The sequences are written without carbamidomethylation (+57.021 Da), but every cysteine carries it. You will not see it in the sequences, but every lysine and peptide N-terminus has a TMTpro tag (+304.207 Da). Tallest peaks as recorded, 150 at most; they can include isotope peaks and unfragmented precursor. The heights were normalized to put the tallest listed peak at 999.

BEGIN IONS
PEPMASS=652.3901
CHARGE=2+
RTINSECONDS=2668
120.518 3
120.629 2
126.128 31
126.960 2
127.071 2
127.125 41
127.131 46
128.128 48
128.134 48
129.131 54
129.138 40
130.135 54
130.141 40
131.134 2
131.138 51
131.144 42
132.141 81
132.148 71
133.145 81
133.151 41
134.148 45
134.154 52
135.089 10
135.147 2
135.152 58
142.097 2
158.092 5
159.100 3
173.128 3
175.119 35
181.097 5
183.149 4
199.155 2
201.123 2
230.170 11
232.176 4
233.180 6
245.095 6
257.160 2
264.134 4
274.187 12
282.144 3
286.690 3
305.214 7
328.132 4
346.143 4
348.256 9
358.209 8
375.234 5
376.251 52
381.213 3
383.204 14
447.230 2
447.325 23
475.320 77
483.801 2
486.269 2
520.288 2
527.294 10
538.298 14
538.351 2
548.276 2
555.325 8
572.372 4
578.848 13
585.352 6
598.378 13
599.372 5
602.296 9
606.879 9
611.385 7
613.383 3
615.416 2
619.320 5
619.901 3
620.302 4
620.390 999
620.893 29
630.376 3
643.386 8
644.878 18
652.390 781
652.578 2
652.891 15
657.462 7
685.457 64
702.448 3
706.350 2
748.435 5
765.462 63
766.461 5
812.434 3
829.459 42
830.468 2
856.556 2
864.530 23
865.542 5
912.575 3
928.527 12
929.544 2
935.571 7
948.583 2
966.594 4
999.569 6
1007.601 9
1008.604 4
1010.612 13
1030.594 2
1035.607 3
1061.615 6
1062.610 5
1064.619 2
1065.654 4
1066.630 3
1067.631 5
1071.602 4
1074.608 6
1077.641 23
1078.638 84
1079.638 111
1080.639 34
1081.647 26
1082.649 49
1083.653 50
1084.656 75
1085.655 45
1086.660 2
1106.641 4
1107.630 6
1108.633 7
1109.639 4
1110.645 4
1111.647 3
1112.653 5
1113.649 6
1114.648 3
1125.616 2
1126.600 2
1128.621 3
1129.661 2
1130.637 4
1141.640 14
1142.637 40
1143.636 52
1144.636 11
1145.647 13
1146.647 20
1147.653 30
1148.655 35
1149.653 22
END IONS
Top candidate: AVPLPM(ox)TVR [very high]
PTMs: oxidation on M6
Elemental formula: C52[13C]7H103N13[15N]2O15S
Monoisotopic mass: 1302.7654 Da
Bond coverage: 7 of 8
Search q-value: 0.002
Annotation: 620.390: precursor-CH4SO++ | 652.390: precursor++ | 132.141: reporter | 133.145: reporter | 475.320: b2 | 132.148: reporter | 685.457: b4 | 765.462: y7-CH4SO | 135.152: reporter | 129.131: reporter | 130.135: reporter | 376.251: b1 | 134.154: reporter | 131.138: reporter | 128.128: reporter | 128.134: reporter | 127.131: reporter | 134.148: reporter | 829.459: y7 | 131.144: reporter | 127.125: reporter | 133.151: reporter | 130.141: reporter | 129.138: reporter | 175.119: y1 | 126.128: reporter | 620.893: precursor-CH4SO++ 13C | 864.530: y8-CH4SO | 447.325: a2 | 652.891: precursor++ 13C | 274.187: y2 | 928.527: y8 | 602.296: y5-NH3 | 348.256: a1 | 358.209: y3-NH3 | 643.386: precursor-H2O++ | 555.325: y5-CH4SO | 305.214: tag ion | 657.462: a4 | 375.234: y3 | 158.092: y1-NH3 | 766.461: y7-CH4SO 13C | 619.320: y5 | 865.542: b6-CH4SO | 966.594: b7-CH4SO | 572.372: b3 | 812.434: y7-NH3 | 257.160: y2-NH3 | 1030.594: b7 | 929.544: b6 | 1129.661: b8 | 135.147: reporter | 830.468: y7 13C | 131.134: reporter

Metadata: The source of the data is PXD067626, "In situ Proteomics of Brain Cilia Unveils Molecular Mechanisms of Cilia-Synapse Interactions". Sampled organism(s): Mus musculus. Sample details: extract: streptavidin-enriched biotinylated proteins; fraction: fraction 11. Peptides were produced with trypsin as the protease. Fragment ions were generated by HCD.